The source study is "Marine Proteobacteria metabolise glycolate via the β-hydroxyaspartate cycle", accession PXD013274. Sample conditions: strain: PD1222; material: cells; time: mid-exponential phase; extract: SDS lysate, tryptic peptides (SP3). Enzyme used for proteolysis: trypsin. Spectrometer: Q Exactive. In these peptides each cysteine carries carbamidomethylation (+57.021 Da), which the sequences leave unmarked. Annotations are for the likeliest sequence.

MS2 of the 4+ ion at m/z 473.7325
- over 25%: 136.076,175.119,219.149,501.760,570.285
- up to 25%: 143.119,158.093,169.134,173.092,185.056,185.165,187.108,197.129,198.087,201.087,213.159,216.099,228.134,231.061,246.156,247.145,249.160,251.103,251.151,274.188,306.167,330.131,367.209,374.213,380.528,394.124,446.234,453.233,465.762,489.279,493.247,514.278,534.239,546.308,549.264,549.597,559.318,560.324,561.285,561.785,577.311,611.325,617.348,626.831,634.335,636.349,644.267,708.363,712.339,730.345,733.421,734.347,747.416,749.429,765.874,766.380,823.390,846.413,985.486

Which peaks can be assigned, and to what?
y9++	501.760
Y immonium	136.076
a2	219.149
y10++	570.285
y1	175.119
y11++	626.831
int DDY	394.124
y6++	367.209
y5	577.311
y9-NH3++	493.247
y10+++	380.528
int DD	231.061
y1-NH3	158.093
int VDD	330.131
y14++	823.390
b14+++	549.597
y12++	708.363
int LH	251.151
y9-NH3	985.486
y8++	453.233
b2	247.145
y2	246.156
y14+++	549.264
y13++ M+1	766.380
y13++	765.874
y10-H2O++	561.285

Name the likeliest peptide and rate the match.
FVDDYLHPGDRPAYAR, confident, 99%